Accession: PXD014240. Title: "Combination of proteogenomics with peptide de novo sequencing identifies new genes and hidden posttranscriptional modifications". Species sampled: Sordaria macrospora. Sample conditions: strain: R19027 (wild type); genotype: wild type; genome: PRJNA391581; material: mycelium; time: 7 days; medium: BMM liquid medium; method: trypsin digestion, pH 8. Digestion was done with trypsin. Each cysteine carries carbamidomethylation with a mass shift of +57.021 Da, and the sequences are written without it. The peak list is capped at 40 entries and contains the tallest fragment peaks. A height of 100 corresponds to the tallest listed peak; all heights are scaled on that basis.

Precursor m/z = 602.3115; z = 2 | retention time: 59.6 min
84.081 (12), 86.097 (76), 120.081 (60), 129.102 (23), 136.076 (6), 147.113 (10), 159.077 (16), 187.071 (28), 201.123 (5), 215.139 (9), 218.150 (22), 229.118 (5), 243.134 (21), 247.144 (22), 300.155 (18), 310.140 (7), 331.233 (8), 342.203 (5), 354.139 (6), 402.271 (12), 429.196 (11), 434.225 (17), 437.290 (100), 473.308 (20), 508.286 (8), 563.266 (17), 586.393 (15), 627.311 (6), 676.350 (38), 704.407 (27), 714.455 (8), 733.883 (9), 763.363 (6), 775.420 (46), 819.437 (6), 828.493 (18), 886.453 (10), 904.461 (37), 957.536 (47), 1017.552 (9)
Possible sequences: {"DALEVLESEAK": 0.99}
Formula: C51H86N12O21
Calculated monoisotopic mass: 1202.6030 Da
Matched intensity: 53%
Measured neutral mass: 1202.608 Da
Peak labels: 147.11 -> y1; 218.15 -> y2; 434.23 -> y4; 563.27 -> y5; 676.35 -> y6; 775.42 -> y7; 904.46 -> y8; 1017.55 -> y9; 187.07 -> b2; 300.16 -> b3; 429.20 -> b4; 129.10 -> y1-H2O; 201.12 -> y2-NH3; 886.45 -> y8-H2O; 159.08 -> a2; 215.14 -> internal LE-CO; 229.12 -> internal EV; 243.13 -> internal LE; 342.20 -> internal LEV; 84.08 -> immonium K-NH3; 86.10 -> immonium L/I
Probably mixed in: FVENQLAALAK [z=2] - 247.14 -> b2; 331.23 -> y3; 402.27 -> y4; 473.31 -> y5; 586.39 -> y6; 714.46 -> y7; 828.49 -> y8; 957.54 -> y9